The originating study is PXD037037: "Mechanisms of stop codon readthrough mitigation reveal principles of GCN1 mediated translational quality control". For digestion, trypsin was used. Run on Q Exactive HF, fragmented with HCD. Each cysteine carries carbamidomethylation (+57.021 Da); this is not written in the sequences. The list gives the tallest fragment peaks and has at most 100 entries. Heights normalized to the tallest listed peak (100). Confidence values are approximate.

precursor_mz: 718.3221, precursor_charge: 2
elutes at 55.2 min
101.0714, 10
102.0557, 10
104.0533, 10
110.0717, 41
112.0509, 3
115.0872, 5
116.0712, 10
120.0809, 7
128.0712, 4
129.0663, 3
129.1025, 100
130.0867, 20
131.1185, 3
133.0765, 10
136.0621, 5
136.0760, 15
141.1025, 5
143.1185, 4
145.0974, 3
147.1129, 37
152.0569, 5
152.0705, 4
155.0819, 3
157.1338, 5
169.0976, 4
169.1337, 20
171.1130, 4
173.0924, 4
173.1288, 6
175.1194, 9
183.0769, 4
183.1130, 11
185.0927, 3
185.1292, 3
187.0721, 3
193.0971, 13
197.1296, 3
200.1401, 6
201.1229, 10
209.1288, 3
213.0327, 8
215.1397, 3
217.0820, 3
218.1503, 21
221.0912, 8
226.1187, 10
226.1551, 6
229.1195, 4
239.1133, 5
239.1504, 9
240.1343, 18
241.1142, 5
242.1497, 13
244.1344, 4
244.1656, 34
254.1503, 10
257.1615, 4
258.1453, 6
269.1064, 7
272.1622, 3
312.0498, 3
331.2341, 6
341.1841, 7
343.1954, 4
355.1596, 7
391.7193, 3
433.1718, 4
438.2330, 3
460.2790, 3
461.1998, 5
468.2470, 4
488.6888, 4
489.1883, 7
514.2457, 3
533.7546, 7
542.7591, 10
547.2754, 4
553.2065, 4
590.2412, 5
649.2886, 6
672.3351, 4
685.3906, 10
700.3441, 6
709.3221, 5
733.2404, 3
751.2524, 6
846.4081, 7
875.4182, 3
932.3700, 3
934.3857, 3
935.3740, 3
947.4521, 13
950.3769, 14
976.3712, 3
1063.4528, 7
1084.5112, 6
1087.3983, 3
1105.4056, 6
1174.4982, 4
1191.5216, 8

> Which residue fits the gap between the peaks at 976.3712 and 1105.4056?
The spacing of 129.0344 matches glutamate (E), whose residue mass is 129.0426.

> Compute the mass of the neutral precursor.
Neutral mass = 2 × (m/z − 1.00728) = 1434.630 Da.

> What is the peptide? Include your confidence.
{"GYMHTCPQ[Deamidated]ELAK": "90%"}

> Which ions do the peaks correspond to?
129.1025,y(1)-H2O
110.0717,imm H
147.1129,y(1)
218.1503,y(2)
130.0867,y(1)-NH3
136.0760,imm Y
947.4521,y(8)
193.0971,a(2)
201.1229,y(2)-NH3
104.0533,imm M
542.7591,y(9)²⁺
102.0557,imm E
221.0912,b(2)
846.4081,y(7)
533.7546,y(9)-H2O²⁺
489.1883,b(4)
1105.4056,b(9)
331.2341,y(3)
1084.5112,y(9)
200.1401,y(2)-H2O
461.1998,a(4)
709.3221,parent-H2O²⁺
590.2412,b(5)
553.2065,b(9)²⁺
488.6888,b(8)²⁺
460.2790,y(4)
1087.3983,b(9)-H2O
976.3712,b(8)

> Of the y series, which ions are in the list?
y1, y2, y3, y4, y7, y8 and y9.